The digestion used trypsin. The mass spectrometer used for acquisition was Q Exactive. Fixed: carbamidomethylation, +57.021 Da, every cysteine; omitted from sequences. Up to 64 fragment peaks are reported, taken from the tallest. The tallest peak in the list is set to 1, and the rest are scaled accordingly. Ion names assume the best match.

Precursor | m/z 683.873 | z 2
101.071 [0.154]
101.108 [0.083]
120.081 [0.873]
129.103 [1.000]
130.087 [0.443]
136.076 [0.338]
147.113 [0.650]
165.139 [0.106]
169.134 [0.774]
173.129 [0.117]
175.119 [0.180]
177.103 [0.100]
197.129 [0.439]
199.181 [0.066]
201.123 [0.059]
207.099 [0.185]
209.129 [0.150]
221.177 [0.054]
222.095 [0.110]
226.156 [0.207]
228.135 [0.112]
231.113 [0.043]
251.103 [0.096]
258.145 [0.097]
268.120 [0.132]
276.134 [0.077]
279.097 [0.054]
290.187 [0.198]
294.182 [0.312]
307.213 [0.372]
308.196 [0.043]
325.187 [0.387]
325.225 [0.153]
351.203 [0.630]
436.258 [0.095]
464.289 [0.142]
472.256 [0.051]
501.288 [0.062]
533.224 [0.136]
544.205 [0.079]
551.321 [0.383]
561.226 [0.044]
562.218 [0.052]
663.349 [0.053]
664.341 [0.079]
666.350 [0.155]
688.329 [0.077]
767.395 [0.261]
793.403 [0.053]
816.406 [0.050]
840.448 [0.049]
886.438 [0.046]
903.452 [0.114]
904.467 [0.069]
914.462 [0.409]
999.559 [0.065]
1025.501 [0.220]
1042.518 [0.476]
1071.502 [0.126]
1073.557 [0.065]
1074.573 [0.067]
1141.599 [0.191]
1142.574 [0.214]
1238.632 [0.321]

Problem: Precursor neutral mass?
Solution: Multiplying (m/z − 1.00728) by 2 gives a neutral mass of 1365.731 Da.

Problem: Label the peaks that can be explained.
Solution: 147.11: y1+ | 294.18: y2+ | 351.20: y3+ | 464.29: y4+ | 551.32: y5+ | 666.35: y6+ | 767.40: y7+ | 914.46: y8+ | 1042.52: y9+ | 1141.60: y10+ | 1238.63: y11+ | 226.16: b2+ | 325.23: b3+ | 903.45: b8+ | 1073.56: b10+ | 129.10: y1-H2O+ | 130.09: y1-NH3+ | 1025.50: y9-NH3+ | 209.13: b2-NH3+ | 307.21: b3-H2O+ | 308.20: b3-NH3+ | 436.26: b4-NH3+ | 886.44: b8-NH3+ | 101.11: a1+ | 169.13: internal PV-CO | 173.13: internal SI-CO | 197.13: internal PV | 201.12: internal SI | 228.14: internal VQ | 258.15: internal SIG | 276.13: internal QF | 325.19: internal PVQ | 472.26: internal PVQF | 688.33: internal PVQFTD | 101.07: imm. Q | 120.08: imm. F

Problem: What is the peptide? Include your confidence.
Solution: KPVQFTDSIGFK (99%)

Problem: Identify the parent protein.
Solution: Dipeptidase (HMPREF9195_00559, A0AA87NTU3, Treponema medium), residues 66 to 77.

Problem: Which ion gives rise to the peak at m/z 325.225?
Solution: m/z 325.225: b3+, the first 3 residues (KPV), charge 1+.

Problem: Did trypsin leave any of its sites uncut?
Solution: The peptide contains none.